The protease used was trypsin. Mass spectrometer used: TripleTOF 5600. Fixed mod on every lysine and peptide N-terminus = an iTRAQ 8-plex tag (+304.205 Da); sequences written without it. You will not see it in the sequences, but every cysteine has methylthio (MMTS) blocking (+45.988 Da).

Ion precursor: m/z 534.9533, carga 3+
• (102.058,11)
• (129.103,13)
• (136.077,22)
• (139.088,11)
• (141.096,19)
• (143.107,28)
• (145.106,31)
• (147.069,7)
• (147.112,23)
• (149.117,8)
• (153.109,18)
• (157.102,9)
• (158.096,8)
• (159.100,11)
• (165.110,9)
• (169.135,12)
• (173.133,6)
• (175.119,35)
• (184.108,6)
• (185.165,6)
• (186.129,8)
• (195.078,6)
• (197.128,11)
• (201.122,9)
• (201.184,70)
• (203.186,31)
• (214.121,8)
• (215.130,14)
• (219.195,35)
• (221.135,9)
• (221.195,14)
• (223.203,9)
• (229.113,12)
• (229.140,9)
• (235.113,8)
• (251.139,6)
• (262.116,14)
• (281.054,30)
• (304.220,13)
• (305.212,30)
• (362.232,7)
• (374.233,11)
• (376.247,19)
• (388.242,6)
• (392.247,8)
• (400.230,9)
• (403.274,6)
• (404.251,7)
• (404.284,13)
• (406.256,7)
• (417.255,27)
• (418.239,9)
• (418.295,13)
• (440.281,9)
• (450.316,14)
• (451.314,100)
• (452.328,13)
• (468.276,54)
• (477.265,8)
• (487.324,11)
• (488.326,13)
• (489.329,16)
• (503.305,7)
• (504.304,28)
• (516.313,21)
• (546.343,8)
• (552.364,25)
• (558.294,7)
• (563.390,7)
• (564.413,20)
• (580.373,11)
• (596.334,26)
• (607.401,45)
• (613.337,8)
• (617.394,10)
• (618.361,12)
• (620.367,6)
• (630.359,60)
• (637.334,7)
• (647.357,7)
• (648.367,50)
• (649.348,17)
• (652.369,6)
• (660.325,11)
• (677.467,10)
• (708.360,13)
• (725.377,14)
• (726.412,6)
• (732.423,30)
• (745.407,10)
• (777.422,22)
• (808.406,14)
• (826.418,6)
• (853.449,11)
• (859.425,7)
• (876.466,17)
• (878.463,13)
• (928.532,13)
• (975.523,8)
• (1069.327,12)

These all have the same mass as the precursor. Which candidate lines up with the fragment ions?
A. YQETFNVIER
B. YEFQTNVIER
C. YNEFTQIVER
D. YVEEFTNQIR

YQETFNVIER, labeled A. Matches (b and y ions) = 9 for A, 4 for B, 4 for C and 2 for D.

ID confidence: 0.99
Matched peaks:
630.359  y5
468.276  b1
175.119  y1
305.212  whole tag
596.334  b2
777.422  y6
136.077  imm. Y
516.313  y4
725.377  b3
808.406  b4-H2O
708.360  b3-NH3
878.463  y7
440.281  a1
613.337  y5-NH3
826.418  b4